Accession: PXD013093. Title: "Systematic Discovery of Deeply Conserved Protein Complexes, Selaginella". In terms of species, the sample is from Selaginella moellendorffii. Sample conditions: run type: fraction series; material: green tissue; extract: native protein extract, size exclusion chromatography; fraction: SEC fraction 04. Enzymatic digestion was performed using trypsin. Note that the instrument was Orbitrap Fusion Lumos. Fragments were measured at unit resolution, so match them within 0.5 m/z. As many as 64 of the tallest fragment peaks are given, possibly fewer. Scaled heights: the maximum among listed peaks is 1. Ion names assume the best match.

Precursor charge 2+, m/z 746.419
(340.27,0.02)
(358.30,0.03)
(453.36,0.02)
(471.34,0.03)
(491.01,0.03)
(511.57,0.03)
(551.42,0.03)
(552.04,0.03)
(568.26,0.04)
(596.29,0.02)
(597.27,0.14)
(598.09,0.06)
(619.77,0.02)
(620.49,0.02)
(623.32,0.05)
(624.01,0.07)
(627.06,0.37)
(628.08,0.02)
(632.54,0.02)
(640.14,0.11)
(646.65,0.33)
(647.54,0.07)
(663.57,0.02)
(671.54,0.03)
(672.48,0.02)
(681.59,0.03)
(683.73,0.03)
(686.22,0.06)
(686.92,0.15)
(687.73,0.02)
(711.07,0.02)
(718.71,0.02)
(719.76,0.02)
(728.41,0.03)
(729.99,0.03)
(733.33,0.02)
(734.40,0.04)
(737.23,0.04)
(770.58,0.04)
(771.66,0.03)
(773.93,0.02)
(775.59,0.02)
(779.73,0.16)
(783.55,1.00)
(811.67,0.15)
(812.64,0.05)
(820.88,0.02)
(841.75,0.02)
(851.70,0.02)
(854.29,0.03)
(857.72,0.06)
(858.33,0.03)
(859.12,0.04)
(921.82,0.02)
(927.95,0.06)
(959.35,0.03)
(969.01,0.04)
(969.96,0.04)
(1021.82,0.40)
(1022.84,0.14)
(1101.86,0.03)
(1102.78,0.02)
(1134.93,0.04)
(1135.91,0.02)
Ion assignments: 358.30 [b3] | 453.36 [b4-H2O] | 471.34 [b4] | 663.57 [b6-H2O] | 681.59 [b6] | 811.67 [y7] | 812.64 [y7 iso1] | 1021.82 [y9] | 1022.84 [y9 iso1] | 1134.93 [y10]
Assignment: EVELPIPVEELPK, probability 99%
Modified residues: none; Monoisotopic mass: 1490.8232 Da; Explained intensity: 20%; Cleavages seen: 3 of 12; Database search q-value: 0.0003; Taxon: Selaginella moellendorffii; Measured neutral mass: 1490.823 Da